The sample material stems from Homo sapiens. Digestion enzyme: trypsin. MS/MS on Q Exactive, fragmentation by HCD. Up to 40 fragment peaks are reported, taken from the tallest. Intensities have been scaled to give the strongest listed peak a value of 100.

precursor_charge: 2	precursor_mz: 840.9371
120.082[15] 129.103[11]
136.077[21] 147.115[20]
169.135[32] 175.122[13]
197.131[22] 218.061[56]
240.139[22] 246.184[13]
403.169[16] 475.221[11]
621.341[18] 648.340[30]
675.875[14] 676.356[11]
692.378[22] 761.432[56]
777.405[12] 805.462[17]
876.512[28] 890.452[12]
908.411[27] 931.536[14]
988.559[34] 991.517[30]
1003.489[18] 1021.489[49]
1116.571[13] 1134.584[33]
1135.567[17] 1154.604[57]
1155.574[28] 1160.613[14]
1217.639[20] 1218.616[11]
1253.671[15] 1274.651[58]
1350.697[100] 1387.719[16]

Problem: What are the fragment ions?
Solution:
- 175.122: y1 +R
- 621.341: y5
- 692.378: y6 +A
- 805.462: y7 +L
- 876.512: y8 +A
- 991.517: y9 +D
- 1154.604: y10 +Y
- 1253.671: y11 +V
- 1350.697: y12 +P
- 675.875: y12 2+
- 218.061: b2 +GC(cam)
- 475.221: PVYD internal
- 120.082: immonium F
- 136.077: immonium Y

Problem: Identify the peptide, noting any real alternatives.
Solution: GC(cam)LPVYDALAGEFIR (99%)

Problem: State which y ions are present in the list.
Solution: y1, y5, y6, y7, y8, y9, y10, y11 and y12.

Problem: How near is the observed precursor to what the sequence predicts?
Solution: The calculated value is m/z 840.9243, and the resulting error is +15.2 ppm.